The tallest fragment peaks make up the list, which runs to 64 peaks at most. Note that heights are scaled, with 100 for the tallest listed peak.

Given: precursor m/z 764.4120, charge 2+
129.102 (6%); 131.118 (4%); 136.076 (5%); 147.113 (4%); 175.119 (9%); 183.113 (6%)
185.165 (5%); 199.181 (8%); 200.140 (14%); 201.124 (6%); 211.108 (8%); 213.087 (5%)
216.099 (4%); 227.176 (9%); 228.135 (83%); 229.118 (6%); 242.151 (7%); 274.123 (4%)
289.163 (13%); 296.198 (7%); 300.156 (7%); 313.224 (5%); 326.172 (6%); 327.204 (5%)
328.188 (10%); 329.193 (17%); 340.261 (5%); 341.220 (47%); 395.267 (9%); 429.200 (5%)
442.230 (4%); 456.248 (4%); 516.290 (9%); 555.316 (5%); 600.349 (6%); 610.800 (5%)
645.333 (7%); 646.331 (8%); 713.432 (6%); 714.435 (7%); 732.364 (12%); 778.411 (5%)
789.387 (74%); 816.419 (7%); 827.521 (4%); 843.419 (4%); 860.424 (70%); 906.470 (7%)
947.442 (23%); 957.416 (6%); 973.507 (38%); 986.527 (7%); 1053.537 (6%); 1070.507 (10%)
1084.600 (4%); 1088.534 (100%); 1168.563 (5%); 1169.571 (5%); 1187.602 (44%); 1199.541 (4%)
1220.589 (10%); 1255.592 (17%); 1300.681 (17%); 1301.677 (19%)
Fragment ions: no ion series assigned
Proposed peptides: unassigned
Measured neutral mass: 1526.809 Da

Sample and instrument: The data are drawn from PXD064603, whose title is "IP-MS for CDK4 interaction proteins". The sample originates from Homo sapiens. Recorded for this sample: strain: HEK-293T; material: cells; genotype: Flag-CDK4 overexpression; treatment: anti-Flag immunoprecipitation; time: 48 h after transfection; extract: Flag M2-agarose pull-down, SDS-PAGE. Protease for the digest: trypsin. Note that the data were acquired on Orbitrap Fusion Lumos with HCD fragmentation.